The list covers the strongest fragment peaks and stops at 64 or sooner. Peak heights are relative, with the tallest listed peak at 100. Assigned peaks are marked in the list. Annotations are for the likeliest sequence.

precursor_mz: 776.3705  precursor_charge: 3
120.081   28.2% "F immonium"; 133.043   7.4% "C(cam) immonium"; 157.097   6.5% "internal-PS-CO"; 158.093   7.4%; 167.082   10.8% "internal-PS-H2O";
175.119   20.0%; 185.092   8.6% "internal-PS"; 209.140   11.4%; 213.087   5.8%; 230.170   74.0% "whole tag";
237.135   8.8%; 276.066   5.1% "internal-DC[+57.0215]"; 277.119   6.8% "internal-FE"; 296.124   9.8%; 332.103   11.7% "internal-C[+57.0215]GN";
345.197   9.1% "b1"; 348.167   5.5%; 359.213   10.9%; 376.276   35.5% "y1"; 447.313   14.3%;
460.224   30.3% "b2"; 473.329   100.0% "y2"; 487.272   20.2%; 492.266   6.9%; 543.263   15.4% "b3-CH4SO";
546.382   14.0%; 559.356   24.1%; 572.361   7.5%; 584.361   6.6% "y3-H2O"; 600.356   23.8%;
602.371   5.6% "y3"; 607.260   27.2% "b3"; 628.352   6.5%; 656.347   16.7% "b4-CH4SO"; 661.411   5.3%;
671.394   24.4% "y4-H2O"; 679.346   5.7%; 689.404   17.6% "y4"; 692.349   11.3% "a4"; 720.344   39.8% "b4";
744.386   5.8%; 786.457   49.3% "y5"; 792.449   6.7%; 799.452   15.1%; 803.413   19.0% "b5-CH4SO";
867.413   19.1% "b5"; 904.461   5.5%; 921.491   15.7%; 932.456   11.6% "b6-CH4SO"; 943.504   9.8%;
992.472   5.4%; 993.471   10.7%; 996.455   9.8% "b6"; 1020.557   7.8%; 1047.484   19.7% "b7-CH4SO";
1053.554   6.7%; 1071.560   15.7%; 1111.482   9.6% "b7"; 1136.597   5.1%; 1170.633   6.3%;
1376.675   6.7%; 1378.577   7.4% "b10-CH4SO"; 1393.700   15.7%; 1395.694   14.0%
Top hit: [+229.1629]-DDM[+15.9949]IFEDC[+57.0215]GNVPSEPK[+229.1629]
Confidence in the match: 99%
Molecular formula: C93[13C]8H157N21[15N]2O35S2; Backbone bonds with an ion: 12 of 15; Source protein: Sodium/potassium-transporting ATPase subunit beta-1 (Atp1b1, P14094); Taxon: Mus musculus; Observed mass: 2326.090 Da; Stretches of unproven order: C8-V11

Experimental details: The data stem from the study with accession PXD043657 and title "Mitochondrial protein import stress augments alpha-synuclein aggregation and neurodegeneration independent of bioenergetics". The sample is from Mus musculus. Experimental condition: material: spinal cord, Triton X-100 insoluble fraction; extract: 0.5% Triton X-100 insoluble fraction. Cleavage enzyme: trypsin. The spectra were recorded on Orbitrap Fusion Lumos.